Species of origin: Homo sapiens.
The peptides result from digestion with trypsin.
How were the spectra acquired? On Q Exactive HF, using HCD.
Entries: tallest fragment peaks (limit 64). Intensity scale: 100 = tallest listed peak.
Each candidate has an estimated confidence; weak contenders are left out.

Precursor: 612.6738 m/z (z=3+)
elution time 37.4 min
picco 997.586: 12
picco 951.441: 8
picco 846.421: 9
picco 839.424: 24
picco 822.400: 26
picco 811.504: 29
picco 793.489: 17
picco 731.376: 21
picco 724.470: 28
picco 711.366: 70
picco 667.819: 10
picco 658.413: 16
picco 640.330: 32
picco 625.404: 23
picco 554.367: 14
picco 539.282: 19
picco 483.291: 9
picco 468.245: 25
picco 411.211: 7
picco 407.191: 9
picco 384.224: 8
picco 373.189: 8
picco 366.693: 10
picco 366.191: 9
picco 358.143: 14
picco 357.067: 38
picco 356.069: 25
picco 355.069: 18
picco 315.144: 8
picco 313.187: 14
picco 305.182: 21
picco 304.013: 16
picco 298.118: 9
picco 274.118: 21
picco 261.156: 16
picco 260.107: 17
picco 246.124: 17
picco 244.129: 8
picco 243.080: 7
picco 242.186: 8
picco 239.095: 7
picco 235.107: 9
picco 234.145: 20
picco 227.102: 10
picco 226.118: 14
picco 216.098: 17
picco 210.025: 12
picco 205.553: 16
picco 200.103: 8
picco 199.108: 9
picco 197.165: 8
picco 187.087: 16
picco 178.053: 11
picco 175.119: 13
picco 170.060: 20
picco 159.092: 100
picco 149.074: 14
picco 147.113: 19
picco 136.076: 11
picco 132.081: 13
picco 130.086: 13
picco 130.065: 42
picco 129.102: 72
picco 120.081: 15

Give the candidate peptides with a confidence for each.
KIAQLAVSWQATAYASK (99%)

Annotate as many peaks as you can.
immonium W: 159.092
y1-H2O: 129.102
y7: 711.366
y6: 640.330
b8: 811.504
b7: 724.470
y8-NH3: 822.400
y4: 468.245
y8: 839.424
b6: 625.404
internal SW: 274.118
y3: 305.182
y2: 234.145
y5: 539.282
y1: 147.113
internal SW-CO: 246.124
b8-H2O: 793.489
b5: 554.367
internal IAQ: 313.187
internal ATA-H2O: 226.118
y1-NH3: 130.086
b9: 997.586
immonium Y: 136.076
internal AY: 235.107
internal ATAY: 407.191
internal WQ: 315.144
b2: 242.186
internal VSW: 373.189
internal AQLA: 384.224
internal AQ: 200.103
internal ATA: 244.129
y8-H2O++: 411.211

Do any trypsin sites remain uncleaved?
Number missed: 1, directly after K1.